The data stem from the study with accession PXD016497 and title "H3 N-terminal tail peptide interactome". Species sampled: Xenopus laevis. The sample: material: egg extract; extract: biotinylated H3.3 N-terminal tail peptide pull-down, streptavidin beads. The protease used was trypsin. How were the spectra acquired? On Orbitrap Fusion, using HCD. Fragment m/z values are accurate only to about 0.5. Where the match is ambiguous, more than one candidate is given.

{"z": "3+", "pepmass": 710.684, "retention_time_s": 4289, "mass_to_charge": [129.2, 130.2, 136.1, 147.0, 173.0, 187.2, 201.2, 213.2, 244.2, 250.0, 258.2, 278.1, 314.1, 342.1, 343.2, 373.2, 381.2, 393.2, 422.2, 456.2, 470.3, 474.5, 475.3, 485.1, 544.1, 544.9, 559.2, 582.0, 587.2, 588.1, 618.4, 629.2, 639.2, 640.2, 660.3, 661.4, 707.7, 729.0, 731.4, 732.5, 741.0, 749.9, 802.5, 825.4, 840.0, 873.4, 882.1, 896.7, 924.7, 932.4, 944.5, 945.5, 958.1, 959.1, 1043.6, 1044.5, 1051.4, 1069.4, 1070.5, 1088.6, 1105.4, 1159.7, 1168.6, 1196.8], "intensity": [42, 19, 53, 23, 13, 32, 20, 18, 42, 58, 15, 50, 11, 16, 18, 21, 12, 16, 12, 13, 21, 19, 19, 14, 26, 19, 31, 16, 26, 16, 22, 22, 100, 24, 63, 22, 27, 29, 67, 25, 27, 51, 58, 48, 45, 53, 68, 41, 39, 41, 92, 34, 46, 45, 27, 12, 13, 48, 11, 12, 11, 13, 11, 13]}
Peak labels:
y(1) 147.0
y(3) 373.2
y(3)^2+ 187.2
y(5) 559.2
y(6) 660.3
y(7) 731.4
y(8) 802.5
y(9) 873.4
y(10) 944.5
y(11) 1043.6
b(2) 278.1
b(4) 422.2
b(7) 729.0
b(10)^2+ 544.1
b(12)^2+ 629.2
y(1)-18 129.2
a(2) 250.0
Y immonium 136.1
y(6) isotope 661.4
y(7) isotope 732.5
y(10) isotope 945.5
y(11) isotope 1044.5
Top hit: NYGSYGSQETVAAAATADLLK
Match probability: 99%
Also possible: none found
Chemical formula: C92H144N24O34
Monoisotopic mass: 2129.0277 Da
Matched intensity: 43%
Backbone bonds with an ion: 12 of 20
Taxon: Xenopus laevis
Order taken from the database: N1-Y2, G3-S4, Y5-S7, Q8-T10, A17-D18